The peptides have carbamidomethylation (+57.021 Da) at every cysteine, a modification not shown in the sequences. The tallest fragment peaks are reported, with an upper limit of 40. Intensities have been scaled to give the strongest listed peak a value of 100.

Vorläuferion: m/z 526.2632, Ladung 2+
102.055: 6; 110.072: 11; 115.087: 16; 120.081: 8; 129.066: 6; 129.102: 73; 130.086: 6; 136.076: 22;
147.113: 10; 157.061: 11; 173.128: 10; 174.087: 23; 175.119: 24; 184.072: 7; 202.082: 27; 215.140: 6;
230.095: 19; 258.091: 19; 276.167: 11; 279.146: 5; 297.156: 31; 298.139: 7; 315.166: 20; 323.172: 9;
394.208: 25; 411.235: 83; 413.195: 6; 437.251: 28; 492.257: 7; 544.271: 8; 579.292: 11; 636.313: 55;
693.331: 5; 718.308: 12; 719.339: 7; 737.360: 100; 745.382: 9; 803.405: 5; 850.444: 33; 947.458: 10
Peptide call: NSLTGSSVMR
Assignment confidence: firm
Molecular formula: C41H74N14O16S | Matched intensity: 44% | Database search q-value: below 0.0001 | Protein: Unconventional myosin-VIIb (Myo7b, Q99MZ6) | Residues: 1033-1042 | Protein's organism: Mus musculus | Measured neutral mass: 1050.512 Da
Labelled peaks: {"174.087": "a2", "175.119": "y1", "184.072": "b2-H2O", "202.082": "b2", "215.140": "internal-LT", "297.156": "b3-H2O", "298.139": "b3-NH3", "315.166": "b3", "492.257": "y4", "579.292": "y5", "636.313": "y6", "737.360": "y7", "850.444": "y8"}

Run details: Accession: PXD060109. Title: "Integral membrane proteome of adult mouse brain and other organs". Species of origin: Mus musculus. The sample: genotype: wild type; material: intestine; extract: integral membrane fraction (carbonate-extracted); time: adult. Digestion enzyme: trypsin.